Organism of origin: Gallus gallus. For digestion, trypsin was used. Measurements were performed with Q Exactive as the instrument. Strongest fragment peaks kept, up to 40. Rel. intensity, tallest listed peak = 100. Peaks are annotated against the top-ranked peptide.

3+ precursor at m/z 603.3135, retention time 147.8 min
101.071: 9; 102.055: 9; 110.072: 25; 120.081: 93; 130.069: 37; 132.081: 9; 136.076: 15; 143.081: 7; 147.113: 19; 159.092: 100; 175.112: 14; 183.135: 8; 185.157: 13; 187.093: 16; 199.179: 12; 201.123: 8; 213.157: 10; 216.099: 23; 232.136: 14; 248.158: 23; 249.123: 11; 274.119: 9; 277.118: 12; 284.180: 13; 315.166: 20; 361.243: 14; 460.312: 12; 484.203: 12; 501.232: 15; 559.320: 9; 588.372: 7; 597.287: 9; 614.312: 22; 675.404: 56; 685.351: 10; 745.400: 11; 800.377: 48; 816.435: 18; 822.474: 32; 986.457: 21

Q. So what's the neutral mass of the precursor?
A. Take the m/z, subtract 1.00728, multiply what remains by 3, and you get 1806.919 Da.

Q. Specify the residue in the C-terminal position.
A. That is lysine (K).

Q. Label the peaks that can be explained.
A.
- immonium Q, 101.071
- immonium E, 102.055
- immonium F, 120.081
- y1+, 147.113
- immonium W, 159.092
- SQ internal, 216.099
- y2+, 248.158
- SQV internal, 315.166
- y3+, 361.243
- y4+, 460.312
- b4-NH3+, 484.203
- b4+, 501.232
- y5+, 588.372
- b5-NH3+, 597.287
- b5+, 614.312
- y6+, 675.404
- b6+, 685.351
- b7+, 800.377
- y7+, 822.474
- b8+, 986.457

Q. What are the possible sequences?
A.
  KEENLADWFSQVITK (firm)

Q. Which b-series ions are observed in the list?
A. b4, b5, b6, b7 and b8.

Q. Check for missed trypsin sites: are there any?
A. 1 found, after K1.

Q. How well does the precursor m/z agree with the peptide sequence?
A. Calculation gives m/z 603.3123, hence an error of +1.9 ppm.

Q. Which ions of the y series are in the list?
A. y1, y2, y3, y4, y5, y6 and y7.